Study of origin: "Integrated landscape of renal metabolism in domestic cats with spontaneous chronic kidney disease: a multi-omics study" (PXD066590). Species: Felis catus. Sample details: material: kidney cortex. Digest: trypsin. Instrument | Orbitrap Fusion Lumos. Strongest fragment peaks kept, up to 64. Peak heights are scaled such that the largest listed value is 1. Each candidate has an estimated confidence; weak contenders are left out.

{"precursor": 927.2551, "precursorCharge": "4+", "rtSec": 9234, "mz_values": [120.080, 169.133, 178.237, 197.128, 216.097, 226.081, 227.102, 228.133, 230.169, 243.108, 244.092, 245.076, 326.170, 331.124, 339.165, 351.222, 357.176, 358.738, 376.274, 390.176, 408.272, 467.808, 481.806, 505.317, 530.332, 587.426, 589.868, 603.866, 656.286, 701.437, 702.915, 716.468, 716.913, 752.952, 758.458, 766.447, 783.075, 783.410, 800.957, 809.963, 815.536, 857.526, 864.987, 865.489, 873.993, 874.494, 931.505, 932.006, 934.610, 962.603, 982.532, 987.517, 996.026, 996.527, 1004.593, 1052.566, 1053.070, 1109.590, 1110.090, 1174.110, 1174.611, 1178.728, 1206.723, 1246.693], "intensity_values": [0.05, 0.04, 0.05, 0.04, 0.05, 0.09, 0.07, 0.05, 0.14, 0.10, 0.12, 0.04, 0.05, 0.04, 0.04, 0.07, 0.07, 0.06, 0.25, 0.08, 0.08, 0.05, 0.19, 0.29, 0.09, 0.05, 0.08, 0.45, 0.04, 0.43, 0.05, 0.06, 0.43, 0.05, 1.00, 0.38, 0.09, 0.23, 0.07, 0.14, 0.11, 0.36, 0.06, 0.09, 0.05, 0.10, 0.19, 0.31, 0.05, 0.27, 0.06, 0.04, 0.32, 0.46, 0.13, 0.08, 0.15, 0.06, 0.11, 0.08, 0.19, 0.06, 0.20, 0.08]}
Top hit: [TMT6plex]-K[TMT6plex]EVFPFPEVSQDELNEINQFVGPVEK[TMT6plex]
Confidence: 0.99
Chemical formula: C162[13C]12H268N35[15N]3O50; Calculated mass: 3704.9910 Da; Cleavages seen: 22 of 25; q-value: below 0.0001; Species: Felis catus
Annotation: 758.458 is y5 | 996.527 is b13^2 13C | 603.866 is b6^2 | 716.913 is b8^2 | 701.437 is y4 | 766.447 is b9^2 | 857.526 is y6 | 996.026 is b13^2 | 932.006 is b12^2 13C | 505.317 is y2 | 962.603 is b4 | 376.274 is y1 | 1206.723 is b6 | 481.806 is b4^2 | 931.505 is b12^2 | 1174.611 is b16^2 13C | 1053.070 is b14^2 13C | 230.169 is intact tag | 809.963 is b10^2 | 1004.593 is y7 | 244.092 is internal-QD | 815.536 is b3 | 1110.090 is b15^2 13C | 243.108 is internal-NQ | 874.494 is b11^2 13C | 865.489 is b11-H2O^2 13C | 530.332 is b5^2 | 408.272 is b3^2 | 1174.110 is b16^2 | 390.176 is internal-NQF | 1246.693 is y9 | 1052.566 is b14^2 | 351.222 is y4^2 | 227.102 is internal-PE | 800.957 is b10-H2O^2 | 357.176 is internal-ELN | 1178.728 is a6 | 716.468 is b2 | 864.987 is b11-H2O^2 | 1109.590 is b15^2 | 358.738 is b2^2 | 326.170 is internal-PEV | 873.993 is b11^2 | 934.610 is a4 | 120.080 is F immonium | 216.097 is internal-SQ | 587.426 is b1 | 228.133 is internal-LN | 197.128 is internal-PV | 339.165 is internal-ELN-H2O | 169.133 is internal-PV-CO | 331.124 is internal-SQD | 656.286 is internal-PEVSQD | 245.076 is internal-DE | 987.517 is b13-NH3^2